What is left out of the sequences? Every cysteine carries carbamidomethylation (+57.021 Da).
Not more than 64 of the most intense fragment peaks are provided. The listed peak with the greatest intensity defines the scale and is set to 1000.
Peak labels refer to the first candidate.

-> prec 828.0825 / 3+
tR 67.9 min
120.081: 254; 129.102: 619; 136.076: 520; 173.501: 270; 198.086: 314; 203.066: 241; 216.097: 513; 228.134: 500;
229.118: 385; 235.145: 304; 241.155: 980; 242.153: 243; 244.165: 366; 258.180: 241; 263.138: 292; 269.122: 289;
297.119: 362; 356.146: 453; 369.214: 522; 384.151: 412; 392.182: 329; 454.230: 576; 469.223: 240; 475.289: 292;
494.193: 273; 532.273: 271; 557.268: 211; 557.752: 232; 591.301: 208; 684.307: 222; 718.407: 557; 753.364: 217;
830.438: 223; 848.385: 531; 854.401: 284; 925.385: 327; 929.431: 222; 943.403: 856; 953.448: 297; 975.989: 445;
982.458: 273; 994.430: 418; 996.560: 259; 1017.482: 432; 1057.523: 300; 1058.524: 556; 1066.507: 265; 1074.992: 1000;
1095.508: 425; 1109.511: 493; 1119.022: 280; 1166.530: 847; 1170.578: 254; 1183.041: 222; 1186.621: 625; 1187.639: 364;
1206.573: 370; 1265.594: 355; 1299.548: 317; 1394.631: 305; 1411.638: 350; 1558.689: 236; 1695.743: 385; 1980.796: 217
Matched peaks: 475.289 (y(4)), 718.407 (y(7) +GSV), 1186.621 (y(11)), 830.438 (y(15)^2), 975.989 (y(17)^2 +YQ), 1057.523 (y(18)^2 +Y), 241.155 (b(2) +[Formyl]-VL), 369.214 (b(3) +Q), 532.273 (b(4) +Y), 129.102 (y(1)-H2O), 136.076 (Imm-Y)
Rank 1: [Formyl]-VLQYYQESEKPEELGSVTVQK
Estimated confidence: 35%
Observed mass: 2481.226 Da

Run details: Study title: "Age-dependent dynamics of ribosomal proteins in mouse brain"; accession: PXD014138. The biological source of the sample is Mus musculus. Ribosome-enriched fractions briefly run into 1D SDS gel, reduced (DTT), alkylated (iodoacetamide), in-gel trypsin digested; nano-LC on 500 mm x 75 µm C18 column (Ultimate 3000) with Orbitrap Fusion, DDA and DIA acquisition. Recorded for this sample: strain: CD-1 IGS. Enzymatic digestion was performed using trypsin. Acquisition was done on Orbitrap Fusion.